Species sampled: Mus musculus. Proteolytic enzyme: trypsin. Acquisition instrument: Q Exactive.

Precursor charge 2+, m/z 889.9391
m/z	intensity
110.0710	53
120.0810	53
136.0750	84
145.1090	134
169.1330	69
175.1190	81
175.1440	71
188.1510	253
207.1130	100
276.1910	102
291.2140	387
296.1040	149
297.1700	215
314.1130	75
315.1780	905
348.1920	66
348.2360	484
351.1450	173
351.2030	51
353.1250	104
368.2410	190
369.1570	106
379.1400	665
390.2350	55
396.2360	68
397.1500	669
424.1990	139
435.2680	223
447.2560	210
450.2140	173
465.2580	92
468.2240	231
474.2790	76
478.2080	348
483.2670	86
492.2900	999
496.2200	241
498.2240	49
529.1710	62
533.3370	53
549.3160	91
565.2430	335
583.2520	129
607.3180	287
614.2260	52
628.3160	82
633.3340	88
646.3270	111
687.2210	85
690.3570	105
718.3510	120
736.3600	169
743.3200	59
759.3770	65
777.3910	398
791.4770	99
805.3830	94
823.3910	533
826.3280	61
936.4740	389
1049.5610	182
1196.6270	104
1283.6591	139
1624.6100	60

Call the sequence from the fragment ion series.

A neutral mass of 1777.864 Da follows from the precursor at m/z 889.9391 with charge 2+.

The y-ion series, read from the C-terminus, with a start of 19.018 (water plus a proton):
y1 291.2140: +272.1962 = K(+144.10)
y2 348.2360: +57.0220 = G
y3 435.2680: +87.0320 = S
y4 492.2900: +57.0220 = G
y5 607.3180: +115.0280 = D
y6 736.3600: +129.0420 = E
y7 823.3910: +87.0310 = S
y8 936.4740: +113.0830 = L/I
y9 1049.5610: +113.0870 = L/I
y10 1196.6270: +147.0660 = F
y11 1283.6591: +87.0321 = S
Whole peptide (MH+) minus the last y ion: 495.21 = unidentified residues

From the N-terminus, the b series, with one proton (1.007) as its origin:
b1 296.1040: +295.0967 = C(+47.98) with the terminal +144.10
b2 397.1500: +101.0460 = T
b3 496.2200: +99.0700 = V
b4 583.2520: +87.0320 = S

The peptide comes out as [+144.1021]-C[+47.9847]TVSFLLSEDGSGK[+144.1021], calculated mass 1777.865 Da. Caveat: nothing in these steps tells L from I.

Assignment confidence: 90%
Peak assignments:
ion	m/z
y1	291.2140
y2	348.2360
y3	435.2680
y4	492.2900
y5	607.3180
y6	736.3600
y7	823.3910
y8	936.4740
y9	1049.5610
y10	1196.6270
y11	1283.6591
b1	296.1040
b2	397.1500
b3	496.2200
b4	583.2520
y4-H2O	474.2790
y6-H2O	718.3510
y7-H2O	805.3830
y11-H2O^2	633.3340
b2-H2O	379.1400
b3-H2O	478.2080
b4-H2O	565.2430
a2	369.1570
a3	468.2240
internal SFL	348.1920
immonium F	120.0810
tag ion	145.1090